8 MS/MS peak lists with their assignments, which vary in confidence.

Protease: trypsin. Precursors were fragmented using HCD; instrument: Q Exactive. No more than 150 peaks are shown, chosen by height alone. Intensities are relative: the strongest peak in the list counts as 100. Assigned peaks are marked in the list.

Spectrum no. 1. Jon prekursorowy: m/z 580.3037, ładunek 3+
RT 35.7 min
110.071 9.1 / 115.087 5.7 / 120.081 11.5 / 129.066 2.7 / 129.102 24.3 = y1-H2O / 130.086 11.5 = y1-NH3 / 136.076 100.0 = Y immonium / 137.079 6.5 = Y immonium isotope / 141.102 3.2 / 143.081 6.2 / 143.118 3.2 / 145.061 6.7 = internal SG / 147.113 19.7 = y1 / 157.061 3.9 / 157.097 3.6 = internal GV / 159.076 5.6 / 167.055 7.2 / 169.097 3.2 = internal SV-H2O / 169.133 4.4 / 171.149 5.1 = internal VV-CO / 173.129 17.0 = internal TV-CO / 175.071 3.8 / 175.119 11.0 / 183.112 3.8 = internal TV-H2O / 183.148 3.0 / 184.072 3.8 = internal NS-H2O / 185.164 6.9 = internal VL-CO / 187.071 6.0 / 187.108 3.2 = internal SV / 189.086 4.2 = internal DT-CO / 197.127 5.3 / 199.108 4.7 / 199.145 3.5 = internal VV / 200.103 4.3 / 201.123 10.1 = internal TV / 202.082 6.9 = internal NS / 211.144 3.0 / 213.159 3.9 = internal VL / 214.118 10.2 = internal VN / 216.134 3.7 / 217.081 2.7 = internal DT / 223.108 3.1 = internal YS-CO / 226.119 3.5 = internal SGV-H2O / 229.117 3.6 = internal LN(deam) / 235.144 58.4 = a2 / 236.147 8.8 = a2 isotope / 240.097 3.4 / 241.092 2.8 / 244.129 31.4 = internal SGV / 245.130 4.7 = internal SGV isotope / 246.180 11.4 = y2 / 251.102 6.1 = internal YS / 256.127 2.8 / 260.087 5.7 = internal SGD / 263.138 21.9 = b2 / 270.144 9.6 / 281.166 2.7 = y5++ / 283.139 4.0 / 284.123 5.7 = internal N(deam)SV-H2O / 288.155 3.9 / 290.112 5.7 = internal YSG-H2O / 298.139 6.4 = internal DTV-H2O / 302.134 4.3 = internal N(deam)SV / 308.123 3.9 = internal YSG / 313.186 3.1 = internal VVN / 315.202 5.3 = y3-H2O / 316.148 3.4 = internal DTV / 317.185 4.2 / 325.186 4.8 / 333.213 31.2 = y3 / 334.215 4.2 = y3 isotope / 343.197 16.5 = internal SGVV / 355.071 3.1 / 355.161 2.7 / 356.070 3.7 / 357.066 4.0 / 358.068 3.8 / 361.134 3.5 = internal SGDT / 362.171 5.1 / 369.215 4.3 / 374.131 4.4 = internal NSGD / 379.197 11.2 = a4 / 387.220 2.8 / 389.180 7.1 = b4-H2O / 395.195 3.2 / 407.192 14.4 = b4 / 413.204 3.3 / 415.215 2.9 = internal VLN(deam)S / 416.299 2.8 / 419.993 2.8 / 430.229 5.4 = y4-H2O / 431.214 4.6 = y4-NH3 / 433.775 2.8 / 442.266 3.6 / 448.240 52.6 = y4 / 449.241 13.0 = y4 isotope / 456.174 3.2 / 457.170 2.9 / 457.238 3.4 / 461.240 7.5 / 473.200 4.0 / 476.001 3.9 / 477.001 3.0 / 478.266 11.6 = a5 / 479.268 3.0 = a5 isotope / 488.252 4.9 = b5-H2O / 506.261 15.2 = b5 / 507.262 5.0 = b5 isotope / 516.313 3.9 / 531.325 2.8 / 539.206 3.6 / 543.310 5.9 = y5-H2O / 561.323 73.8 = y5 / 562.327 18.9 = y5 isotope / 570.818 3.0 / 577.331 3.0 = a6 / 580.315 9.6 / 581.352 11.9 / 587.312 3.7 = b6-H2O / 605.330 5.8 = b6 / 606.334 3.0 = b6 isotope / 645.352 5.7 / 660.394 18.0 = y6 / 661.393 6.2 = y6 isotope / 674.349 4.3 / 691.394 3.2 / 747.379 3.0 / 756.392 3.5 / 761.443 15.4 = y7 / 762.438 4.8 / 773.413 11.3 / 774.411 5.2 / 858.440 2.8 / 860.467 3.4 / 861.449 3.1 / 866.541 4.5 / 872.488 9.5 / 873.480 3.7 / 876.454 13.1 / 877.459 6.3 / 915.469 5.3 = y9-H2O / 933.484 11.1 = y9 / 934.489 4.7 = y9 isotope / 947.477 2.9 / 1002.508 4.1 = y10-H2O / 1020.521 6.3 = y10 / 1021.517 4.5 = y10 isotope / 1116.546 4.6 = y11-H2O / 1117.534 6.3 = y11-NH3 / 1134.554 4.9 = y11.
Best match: VYSGVVNSGDTVLN(deam)SVK (0.99)
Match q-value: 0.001
Order not shown by the fragments: V1-Y2, S3-G4, G9-D10

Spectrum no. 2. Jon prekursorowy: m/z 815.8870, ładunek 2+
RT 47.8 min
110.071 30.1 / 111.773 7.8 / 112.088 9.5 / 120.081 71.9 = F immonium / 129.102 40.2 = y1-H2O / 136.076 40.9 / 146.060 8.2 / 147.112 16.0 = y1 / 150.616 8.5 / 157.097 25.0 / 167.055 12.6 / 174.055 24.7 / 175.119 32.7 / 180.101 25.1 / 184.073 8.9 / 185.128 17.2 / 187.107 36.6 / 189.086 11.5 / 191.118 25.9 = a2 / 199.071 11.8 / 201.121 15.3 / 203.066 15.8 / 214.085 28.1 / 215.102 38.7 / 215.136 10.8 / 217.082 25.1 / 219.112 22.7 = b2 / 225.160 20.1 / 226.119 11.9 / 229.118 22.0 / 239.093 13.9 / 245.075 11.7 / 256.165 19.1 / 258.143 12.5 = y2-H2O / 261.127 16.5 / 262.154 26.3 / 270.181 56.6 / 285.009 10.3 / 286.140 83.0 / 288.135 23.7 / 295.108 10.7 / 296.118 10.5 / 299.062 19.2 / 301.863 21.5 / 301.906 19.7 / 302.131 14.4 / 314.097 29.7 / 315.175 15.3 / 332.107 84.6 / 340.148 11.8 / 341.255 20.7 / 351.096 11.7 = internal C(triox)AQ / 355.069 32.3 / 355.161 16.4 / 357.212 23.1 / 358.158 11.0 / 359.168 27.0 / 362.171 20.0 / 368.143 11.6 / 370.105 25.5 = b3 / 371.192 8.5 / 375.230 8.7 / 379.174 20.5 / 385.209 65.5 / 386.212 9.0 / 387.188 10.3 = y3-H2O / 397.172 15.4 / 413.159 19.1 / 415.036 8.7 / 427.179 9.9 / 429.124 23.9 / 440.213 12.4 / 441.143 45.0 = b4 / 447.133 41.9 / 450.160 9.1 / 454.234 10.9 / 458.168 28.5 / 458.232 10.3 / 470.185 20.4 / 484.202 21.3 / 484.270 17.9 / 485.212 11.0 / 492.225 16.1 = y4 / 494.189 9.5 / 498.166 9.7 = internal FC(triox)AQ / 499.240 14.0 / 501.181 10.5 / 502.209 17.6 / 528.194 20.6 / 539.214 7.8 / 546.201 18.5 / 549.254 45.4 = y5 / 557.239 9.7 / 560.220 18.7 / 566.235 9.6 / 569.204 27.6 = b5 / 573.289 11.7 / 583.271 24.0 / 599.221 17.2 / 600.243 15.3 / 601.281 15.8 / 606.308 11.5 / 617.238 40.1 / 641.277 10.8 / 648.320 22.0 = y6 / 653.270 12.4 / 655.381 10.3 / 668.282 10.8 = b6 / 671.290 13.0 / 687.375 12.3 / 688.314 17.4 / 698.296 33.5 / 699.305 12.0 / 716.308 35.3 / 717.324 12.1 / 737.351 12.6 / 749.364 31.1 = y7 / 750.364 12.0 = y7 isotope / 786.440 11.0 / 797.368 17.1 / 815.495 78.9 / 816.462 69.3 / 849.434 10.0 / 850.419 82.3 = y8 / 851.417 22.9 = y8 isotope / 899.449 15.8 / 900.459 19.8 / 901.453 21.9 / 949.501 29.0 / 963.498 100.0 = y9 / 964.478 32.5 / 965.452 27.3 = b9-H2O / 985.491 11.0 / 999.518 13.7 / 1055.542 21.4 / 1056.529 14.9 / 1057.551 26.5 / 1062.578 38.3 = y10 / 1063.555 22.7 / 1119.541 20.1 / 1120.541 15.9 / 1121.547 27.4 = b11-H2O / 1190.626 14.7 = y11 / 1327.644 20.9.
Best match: AFC(triox)AQVITTVGSEEK (0.90)
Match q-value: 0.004
Order not shown by the fragments: A1-F2, S12-E14

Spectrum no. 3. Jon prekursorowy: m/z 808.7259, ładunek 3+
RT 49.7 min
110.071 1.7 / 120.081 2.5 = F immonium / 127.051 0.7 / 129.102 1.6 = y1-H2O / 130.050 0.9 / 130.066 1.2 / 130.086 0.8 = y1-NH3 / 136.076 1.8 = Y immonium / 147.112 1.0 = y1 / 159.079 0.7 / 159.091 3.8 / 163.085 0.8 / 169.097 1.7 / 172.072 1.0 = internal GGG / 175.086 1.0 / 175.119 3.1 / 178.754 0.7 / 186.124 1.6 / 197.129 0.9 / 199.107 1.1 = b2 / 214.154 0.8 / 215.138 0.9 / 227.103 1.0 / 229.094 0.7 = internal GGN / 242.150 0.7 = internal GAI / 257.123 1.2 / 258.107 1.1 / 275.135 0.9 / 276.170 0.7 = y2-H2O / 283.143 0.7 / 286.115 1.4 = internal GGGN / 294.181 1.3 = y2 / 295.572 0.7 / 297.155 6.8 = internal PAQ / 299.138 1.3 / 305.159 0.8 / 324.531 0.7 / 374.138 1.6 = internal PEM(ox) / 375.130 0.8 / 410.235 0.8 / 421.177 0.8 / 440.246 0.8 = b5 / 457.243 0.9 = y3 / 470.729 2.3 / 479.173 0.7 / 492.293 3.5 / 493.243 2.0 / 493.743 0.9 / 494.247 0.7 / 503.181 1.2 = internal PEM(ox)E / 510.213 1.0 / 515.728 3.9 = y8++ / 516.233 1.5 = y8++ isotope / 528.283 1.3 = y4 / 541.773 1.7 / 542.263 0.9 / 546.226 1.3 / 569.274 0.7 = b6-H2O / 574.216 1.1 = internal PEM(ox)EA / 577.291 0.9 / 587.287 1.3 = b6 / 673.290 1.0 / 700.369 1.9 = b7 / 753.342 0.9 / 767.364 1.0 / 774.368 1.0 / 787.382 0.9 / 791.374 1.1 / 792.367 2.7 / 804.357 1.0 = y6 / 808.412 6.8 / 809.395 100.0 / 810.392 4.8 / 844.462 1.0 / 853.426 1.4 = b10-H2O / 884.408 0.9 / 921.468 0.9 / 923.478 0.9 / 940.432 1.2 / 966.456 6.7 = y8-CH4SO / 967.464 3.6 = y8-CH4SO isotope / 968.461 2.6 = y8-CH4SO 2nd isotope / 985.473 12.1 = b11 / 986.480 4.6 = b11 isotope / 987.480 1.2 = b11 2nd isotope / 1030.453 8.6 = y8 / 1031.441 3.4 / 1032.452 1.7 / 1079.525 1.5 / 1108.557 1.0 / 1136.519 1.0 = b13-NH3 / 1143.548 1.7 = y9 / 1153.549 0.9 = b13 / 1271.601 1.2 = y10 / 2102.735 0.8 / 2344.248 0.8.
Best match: TPGAIM(ox)LGGGNPAQIPEM(ox)EAYFK (0.75)

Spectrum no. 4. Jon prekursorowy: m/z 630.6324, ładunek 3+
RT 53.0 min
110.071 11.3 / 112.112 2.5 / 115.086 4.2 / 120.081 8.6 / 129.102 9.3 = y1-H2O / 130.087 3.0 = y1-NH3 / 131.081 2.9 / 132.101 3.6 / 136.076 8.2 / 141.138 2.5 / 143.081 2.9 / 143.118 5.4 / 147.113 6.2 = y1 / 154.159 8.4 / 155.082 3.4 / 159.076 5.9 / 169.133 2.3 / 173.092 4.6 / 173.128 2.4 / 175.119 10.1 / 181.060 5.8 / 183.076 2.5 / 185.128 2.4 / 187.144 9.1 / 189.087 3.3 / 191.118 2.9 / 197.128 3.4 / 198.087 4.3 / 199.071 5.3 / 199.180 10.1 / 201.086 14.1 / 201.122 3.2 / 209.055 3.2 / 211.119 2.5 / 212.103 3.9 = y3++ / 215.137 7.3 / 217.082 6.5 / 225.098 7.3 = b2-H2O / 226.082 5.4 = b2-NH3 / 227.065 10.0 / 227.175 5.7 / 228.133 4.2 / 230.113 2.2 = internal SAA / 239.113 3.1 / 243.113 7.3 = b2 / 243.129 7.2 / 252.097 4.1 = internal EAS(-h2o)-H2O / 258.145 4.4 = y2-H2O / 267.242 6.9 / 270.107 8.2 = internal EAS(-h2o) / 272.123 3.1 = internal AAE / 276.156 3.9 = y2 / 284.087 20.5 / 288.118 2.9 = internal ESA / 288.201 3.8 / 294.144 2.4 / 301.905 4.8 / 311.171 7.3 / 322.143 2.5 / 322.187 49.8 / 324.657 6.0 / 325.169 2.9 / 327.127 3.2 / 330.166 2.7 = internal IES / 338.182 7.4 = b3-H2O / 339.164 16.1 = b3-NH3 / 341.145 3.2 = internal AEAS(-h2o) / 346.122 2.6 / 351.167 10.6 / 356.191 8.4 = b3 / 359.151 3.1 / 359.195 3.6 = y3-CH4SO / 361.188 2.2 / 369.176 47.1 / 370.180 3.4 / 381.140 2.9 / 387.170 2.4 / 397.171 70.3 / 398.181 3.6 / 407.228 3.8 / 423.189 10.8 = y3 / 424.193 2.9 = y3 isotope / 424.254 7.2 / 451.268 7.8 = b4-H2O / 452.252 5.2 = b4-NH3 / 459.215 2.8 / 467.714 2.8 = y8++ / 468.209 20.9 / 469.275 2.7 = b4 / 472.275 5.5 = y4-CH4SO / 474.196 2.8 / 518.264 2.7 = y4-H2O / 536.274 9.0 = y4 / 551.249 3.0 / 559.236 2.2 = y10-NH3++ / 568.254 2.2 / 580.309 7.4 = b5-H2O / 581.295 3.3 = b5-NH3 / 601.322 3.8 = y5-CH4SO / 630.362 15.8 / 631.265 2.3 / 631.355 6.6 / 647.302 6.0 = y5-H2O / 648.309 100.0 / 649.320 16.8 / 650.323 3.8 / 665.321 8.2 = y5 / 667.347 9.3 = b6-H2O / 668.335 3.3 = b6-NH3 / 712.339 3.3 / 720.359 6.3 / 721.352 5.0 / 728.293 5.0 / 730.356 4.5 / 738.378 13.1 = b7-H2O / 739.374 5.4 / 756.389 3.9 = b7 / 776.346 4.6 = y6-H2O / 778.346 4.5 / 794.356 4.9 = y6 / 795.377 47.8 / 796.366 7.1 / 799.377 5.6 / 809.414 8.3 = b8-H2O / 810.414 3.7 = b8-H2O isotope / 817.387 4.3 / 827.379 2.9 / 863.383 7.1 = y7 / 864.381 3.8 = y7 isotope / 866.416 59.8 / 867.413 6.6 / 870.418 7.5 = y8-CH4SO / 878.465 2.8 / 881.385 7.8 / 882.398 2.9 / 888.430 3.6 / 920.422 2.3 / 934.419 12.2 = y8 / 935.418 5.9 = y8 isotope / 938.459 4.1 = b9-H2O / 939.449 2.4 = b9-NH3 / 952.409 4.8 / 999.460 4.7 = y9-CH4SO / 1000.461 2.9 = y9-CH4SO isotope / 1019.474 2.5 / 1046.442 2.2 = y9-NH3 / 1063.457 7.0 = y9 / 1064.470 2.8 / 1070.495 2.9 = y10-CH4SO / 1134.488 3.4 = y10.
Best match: QNLIESAAEAS(-h2o)EELM(ox)EK (0.50) / QNLIES(-h2o)AAEASEELM(ox)EK (0.20) / QNLIESAAE(-h2o)ASEELM(ox)EK (0.05) / QNLIESAAEASE(-h2o)ELM(ox)EK (0.05)
Localization is not certain.

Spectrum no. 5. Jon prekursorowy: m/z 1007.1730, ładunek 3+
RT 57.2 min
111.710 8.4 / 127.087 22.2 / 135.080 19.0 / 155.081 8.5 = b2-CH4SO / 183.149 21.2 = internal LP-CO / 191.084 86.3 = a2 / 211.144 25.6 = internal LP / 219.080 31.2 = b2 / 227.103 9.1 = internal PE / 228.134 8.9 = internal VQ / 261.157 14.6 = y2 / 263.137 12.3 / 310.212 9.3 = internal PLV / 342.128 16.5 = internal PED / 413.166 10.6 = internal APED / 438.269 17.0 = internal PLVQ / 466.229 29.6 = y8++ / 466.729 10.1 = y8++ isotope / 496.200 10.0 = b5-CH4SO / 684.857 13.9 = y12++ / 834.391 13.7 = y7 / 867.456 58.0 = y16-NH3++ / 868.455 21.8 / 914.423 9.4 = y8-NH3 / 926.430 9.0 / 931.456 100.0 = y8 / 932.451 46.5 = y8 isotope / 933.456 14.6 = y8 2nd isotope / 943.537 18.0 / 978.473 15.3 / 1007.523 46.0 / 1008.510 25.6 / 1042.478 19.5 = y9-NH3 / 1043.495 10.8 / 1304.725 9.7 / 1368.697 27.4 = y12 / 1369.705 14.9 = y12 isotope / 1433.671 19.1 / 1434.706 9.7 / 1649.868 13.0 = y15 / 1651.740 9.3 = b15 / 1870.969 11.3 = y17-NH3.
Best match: M(ox)APEDATLTWHTPALPLVQPPM(ox)SELNK (0.35)

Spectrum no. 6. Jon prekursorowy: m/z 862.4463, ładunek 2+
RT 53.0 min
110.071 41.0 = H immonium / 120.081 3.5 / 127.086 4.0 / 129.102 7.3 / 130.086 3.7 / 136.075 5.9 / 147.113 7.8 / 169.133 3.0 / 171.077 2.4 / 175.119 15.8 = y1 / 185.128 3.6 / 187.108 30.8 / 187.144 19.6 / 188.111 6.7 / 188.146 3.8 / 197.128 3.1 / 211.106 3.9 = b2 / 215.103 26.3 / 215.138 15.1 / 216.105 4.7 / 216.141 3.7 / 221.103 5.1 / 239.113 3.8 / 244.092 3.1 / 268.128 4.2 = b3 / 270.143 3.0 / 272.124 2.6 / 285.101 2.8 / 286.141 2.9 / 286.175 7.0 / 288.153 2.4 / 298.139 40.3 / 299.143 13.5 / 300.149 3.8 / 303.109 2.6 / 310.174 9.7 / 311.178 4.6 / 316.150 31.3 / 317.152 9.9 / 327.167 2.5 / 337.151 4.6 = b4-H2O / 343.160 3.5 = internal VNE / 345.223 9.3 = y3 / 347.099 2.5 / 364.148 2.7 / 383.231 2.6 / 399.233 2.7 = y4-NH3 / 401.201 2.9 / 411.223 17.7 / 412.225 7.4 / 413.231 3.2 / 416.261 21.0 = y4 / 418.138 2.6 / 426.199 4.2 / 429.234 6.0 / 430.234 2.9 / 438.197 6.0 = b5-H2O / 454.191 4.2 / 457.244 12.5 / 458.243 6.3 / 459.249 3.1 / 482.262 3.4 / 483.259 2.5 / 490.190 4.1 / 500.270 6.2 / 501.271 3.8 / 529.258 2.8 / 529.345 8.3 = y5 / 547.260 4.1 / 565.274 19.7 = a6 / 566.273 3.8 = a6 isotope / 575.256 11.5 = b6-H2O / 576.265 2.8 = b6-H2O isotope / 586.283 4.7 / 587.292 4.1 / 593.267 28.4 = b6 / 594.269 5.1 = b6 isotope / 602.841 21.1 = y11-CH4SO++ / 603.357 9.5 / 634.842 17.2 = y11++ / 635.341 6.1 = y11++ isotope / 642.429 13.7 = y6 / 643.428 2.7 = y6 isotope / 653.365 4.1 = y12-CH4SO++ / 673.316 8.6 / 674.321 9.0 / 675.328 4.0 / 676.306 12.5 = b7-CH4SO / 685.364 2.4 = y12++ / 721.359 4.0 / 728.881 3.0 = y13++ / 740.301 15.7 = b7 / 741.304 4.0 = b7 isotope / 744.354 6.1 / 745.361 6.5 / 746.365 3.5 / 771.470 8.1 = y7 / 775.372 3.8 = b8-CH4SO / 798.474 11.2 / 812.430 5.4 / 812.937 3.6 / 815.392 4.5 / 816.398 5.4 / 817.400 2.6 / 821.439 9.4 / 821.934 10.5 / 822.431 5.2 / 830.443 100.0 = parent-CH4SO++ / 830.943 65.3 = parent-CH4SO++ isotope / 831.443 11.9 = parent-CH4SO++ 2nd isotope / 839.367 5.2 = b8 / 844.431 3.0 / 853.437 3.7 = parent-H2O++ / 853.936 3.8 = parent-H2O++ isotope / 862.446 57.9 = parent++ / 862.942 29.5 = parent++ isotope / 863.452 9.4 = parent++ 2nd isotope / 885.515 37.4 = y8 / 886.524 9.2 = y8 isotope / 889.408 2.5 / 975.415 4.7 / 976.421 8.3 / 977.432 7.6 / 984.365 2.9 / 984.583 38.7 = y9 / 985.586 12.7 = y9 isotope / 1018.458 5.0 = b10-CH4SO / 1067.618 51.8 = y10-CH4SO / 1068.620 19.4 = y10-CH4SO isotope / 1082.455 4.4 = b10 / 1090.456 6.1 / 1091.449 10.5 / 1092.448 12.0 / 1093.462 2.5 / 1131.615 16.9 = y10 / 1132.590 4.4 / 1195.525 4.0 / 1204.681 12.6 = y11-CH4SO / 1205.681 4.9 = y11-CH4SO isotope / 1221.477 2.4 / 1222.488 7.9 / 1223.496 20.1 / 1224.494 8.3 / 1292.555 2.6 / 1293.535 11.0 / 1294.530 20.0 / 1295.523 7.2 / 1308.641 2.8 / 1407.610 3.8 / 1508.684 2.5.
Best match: LN(-nh3)GSTHM(ox)VNELIAGLR (0.70)

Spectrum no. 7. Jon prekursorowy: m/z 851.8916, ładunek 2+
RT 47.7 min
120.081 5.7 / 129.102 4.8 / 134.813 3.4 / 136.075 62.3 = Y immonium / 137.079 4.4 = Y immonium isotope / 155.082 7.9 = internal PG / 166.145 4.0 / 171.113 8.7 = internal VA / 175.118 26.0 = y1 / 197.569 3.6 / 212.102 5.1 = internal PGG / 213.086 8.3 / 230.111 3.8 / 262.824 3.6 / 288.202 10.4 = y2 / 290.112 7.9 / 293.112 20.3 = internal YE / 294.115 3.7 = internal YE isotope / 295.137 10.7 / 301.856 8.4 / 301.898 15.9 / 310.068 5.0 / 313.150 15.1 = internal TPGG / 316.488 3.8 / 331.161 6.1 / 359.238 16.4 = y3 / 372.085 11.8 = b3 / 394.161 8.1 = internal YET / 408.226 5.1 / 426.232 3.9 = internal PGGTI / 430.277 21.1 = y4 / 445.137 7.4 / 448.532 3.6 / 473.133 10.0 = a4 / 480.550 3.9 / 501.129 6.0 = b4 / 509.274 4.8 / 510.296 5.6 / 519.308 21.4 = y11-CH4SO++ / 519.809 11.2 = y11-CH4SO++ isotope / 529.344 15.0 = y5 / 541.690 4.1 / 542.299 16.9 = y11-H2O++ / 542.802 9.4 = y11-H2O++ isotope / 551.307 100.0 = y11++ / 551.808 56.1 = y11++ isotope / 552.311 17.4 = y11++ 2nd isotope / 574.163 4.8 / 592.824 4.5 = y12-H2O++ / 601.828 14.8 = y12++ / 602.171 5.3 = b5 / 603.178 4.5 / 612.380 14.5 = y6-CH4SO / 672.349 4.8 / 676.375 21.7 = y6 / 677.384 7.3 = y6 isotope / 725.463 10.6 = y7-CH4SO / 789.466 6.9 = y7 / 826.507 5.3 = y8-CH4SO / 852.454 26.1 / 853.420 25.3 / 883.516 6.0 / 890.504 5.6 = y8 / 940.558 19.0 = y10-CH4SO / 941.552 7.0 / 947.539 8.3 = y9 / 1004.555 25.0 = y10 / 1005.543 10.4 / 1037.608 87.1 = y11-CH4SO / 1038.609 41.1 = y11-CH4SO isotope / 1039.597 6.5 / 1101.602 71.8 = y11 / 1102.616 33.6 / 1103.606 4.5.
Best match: GC(triox)YETPGGTIM(ox)VAALR (0.85)
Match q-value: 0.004
Order not shown by the fragments: G1-Y3

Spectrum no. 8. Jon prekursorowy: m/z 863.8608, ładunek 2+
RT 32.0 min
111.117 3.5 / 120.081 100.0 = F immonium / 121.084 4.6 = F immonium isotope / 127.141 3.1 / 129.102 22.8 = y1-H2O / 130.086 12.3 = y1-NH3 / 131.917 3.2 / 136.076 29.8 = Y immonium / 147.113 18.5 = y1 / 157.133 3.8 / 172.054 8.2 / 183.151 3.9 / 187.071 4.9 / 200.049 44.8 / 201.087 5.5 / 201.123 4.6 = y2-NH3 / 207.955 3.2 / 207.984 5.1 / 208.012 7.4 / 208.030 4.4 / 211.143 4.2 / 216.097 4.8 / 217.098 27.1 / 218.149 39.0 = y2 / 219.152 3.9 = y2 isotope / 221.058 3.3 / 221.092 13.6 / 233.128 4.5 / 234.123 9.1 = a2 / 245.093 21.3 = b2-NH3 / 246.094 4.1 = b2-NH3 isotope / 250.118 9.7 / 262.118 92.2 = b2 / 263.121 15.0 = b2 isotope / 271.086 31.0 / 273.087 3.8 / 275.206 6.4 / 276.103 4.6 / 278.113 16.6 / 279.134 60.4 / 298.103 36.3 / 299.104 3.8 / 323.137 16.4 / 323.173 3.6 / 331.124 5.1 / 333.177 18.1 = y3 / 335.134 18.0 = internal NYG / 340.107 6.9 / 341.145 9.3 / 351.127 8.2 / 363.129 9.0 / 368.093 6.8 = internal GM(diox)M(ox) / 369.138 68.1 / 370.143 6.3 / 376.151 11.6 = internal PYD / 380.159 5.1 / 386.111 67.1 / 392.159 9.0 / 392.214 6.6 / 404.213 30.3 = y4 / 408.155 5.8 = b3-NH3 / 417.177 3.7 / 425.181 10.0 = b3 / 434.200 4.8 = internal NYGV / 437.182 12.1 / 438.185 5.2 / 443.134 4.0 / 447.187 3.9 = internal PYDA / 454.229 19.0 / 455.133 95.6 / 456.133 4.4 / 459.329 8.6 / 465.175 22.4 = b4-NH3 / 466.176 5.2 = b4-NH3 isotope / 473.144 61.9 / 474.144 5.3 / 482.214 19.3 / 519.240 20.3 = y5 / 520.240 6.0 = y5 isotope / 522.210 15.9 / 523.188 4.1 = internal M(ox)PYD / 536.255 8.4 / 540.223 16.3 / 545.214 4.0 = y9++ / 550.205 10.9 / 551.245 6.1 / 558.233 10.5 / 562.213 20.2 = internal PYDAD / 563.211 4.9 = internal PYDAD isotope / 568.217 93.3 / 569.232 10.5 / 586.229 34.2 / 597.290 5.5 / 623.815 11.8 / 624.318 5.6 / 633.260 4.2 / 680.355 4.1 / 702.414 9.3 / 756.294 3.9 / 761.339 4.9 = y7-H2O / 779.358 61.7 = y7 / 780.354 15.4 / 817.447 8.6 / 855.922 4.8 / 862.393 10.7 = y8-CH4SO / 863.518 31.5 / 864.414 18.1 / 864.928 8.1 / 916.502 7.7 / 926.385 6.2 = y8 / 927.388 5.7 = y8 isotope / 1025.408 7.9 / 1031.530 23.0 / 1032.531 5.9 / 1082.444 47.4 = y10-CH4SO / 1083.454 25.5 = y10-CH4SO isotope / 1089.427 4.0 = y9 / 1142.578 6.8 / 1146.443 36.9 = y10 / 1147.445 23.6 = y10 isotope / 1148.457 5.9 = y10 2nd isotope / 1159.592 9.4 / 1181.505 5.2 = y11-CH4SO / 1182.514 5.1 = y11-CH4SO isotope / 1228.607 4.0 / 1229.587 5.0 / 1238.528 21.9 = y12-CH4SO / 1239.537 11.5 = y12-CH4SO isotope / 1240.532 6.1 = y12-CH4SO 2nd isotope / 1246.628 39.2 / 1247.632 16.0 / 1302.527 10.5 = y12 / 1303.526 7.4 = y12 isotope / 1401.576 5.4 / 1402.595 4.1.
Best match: FNYGVGM(diox)M(ox)PYDADAK (0.90)
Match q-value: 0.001
Order not shown by the fragments: F1-N2, G4-V5, P9-Y10